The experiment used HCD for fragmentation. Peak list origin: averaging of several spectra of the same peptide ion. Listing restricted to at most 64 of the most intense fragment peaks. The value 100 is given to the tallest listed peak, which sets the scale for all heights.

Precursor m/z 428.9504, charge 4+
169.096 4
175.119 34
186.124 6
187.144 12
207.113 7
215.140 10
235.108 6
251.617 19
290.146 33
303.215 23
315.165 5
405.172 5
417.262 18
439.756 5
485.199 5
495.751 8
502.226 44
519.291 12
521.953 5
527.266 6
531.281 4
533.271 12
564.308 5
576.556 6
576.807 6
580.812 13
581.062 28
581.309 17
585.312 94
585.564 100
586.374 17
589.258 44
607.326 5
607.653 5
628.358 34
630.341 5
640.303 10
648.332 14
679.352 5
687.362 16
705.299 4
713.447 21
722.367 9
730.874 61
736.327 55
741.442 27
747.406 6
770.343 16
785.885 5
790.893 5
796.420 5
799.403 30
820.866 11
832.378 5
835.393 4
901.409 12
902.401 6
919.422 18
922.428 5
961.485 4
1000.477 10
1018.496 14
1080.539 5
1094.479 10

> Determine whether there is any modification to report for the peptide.
Yes; oxidation on M3.

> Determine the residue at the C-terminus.
Arginine, written R.

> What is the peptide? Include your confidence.
LTM(ox)EKGDSVFSPDDR
Estimated confidence: almost certain, 99%

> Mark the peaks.
736.33 → y6+
502.23 → y4+
589.26 → y5+
175.12 → y1+
290.15 → y2+
251.62 → y4++
187.14 → a2+
215.14 → b2+
1094.48 → y10+
315.17 → EKG internal
922.43 → y8+
485.20 → y4-NH3+
405.17 → y3+
835.39 → y7+

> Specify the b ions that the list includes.
b2.

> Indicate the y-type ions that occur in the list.
y1, y2, y3, y4, y5, y6, y7, y8 and y10.